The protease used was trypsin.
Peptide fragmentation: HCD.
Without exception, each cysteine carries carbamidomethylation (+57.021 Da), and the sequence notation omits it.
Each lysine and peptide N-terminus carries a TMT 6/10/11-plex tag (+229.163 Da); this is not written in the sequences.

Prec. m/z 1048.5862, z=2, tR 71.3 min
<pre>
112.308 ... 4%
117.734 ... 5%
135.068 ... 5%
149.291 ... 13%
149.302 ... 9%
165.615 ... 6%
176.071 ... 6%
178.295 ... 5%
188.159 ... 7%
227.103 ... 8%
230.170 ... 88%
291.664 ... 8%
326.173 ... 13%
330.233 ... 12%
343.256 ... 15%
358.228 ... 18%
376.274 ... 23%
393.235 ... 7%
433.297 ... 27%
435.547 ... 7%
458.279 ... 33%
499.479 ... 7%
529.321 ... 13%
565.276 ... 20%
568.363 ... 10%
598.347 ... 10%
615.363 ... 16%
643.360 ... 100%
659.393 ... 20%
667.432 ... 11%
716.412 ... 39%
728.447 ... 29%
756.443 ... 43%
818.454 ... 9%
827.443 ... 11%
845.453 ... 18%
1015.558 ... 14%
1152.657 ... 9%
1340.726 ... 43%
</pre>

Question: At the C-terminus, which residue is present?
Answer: The residue is lysine (K).

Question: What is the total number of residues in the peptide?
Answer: 16 residues in total.

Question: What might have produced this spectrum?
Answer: LDANIPEVAVEGPEGK - confident, 99%

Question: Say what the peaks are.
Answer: 643.360 (b4), 230.170 (intact tag), 1340.726 (y11), 756.443 (b5), 716.412 (y5), 458.279 (b2), 728.447 (a5), 433.297 (y2), 376.274 (y1), 659.393 (y4), 845.453 (y6), 615.363 (a4), 343.256 (b1), 1015.558 (y8), 326.173 (int PEV), 529.321 (b3), 827.443 (y6-18), 1152.657 (b9), 227.103 (int PE)

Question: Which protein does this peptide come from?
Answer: AHNAK nucleoprotein (Ahnak, E9Q616, Mus musculus), residues 2337 to 2352.

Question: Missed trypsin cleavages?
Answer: There are none.